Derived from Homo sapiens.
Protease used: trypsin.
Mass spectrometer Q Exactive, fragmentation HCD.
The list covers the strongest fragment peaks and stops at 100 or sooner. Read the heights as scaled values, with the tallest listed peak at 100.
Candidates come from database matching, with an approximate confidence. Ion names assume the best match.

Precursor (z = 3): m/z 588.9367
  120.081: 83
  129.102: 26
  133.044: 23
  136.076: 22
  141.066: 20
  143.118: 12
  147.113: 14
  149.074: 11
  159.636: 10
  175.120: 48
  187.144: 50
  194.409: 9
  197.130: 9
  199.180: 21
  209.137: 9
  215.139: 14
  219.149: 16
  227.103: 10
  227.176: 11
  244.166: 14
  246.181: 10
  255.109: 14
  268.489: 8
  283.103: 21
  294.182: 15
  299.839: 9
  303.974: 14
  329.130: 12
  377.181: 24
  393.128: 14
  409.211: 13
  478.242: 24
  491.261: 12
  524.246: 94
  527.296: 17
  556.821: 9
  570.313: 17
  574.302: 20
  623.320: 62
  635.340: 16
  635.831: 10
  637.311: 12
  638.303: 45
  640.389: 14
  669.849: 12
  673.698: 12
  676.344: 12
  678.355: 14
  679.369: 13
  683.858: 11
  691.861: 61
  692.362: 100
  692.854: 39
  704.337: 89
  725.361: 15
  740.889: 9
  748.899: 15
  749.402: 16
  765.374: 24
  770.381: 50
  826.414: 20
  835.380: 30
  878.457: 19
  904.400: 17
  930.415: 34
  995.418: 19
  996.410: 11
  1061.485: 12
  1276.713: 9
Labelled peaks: 175.120: y1 +R | 377.181: y3 +SD | 524.246: y4 +F | 623.320: y5 +V | 770.381: y6 +F | 930.415: y7 +C(+57.02) | 478.242: b4 | 704.337: b6 +PE | 835.380: b7 +M | 995.418: b8 +C(+57.02) | 676.344: a6 | 120.081: F immonium | 133.044: C(cam) immonium | 136.076: Y immonium
Suggested sequence: RYASPEMC(+57.02)FVFSDR
ID confidence: 99%
Formula: C77H113N21O23S2
Matched intensity: 38%
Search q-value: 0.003
Protein: Adenylosuccinate lyase (ADSL, P30566)
Observed mass: 1763.788 Da
Termini: one end was not made by the enzyme